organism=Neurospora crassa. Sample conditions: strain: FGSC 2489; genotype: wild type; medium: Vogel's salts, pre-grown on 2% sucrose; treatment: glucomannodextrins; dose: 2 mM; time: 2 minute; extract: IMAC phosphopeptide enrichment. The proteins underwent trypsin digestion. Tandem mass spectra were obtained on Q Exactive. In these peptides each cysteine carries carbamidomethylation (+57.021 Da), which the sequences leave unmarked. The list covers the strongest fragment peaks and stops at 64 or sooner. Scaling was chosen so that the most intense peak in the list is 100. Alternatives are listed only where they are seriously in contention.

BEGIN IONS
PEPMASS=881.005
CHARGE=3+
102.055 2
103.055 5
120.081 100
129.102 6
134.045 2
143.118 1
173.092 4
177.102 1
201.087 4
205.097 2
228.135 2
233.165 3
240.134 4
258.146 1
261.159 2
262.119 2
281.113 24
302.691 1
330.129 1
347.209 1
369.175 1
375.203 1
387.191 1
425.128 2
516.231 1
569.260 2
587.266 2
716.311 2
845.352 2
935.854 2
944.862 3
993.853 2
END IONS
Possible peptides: {"AEEKEEEKEES(ph)DEDDGGFGGLFD": "90%"}
Calculated monoisotopic mass: 2639.9912 Da; Matched intensity: 89%; Bond coverage: 8 of 22; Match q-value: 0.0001; Organism: Neurospora crassa; Neutral mass: 2639.993 Da; Order taken from the database: A1-E2, K4-E5, K8-G17, F18-L21
Matched peaks:
imm. E: 102.06
imm. F: 120.08
y1: 134.05
a2: 173.09
int GF-CO: 177.10
b2: 201.09
int GF: 205.10
int GGL: 228.14
int LF-CO: 233.17
int EK-H2O: 240.13
int EK: 258.15
int LF: 261.16
int GGF: 262.12
y2: 281.11
b3: 330.13
int FGGL: 375.20
int EEKE: 516.23
b5-H2O: 569.26
b5: 587.27
b6: 716.31
b7: 845.35
b17-H3PO4++: 944.86
b17++: 993.85